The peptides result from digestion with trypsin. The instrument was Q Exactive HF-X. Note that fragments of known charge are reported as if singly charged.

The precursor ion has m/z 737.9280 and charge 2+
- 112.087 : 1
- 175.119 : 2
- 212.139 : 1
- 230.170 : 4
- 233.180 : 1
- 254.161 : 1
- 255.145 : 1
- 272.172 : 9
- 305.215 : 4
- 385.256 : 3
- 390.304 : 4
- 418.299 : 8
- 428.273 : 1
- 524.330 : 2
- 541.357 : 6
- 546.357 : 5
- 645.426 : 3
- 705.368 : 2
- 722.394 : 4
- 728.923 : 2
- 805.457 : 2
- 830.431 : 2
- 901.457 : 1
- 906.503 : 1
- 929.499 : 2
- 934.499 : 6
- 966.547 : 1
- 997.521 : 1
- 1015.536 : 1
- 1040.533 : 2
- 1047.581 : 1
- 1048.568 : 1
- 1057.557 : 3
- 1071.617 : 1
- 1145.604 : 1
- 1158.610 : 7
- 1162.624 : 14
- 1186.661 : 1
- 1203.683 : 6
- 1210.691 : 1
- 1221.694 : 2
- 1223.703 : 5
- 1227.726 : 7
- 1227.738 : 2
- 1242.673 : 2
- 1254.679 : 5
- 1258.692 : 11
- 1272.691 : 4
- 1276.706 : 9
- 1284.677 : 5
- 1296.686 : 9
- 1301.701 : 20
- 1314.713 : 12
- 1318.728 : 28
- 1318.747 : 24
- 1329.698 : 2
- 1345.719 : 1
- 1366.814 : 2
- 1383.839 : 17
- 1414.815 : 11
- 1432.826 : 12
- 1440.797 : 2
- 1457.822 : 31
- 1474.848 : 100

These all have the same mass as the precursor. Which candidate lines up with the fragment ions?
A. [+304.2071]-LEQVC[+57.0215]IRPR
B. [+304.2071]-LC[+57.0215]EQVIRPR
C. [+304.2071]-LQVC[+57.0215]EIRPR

Answer C: [+304.2071]-LQVC[+57.0215]EIRPR.

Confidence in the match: firm, 99%
Peak identities: 112.087: immonium R-NH3; 175.119: y1+; 254.161: y2-H2O+; 255.145: y2-NH3+; 272.172: y2+; 305.215: tag ion; 390.304: a1+; 418.299: b1+; 428.273: y3+; 524.330: y4-NH3+; 541.357: y4+; 546.357: b2+; 645.426: b3+; 728.923: p-H2O++; 805.457: b4+; 830.431: y6+; 906.503: a5+; 929.499: y7+; 934.499: b5+; 1040.533: y8-NH3+; 1047.581: b6+; 1048.568: b6+ 13C; 1057.557: y8+; 1186.661: b7-NH3+; 1203.683: b7+; 1474.848: p+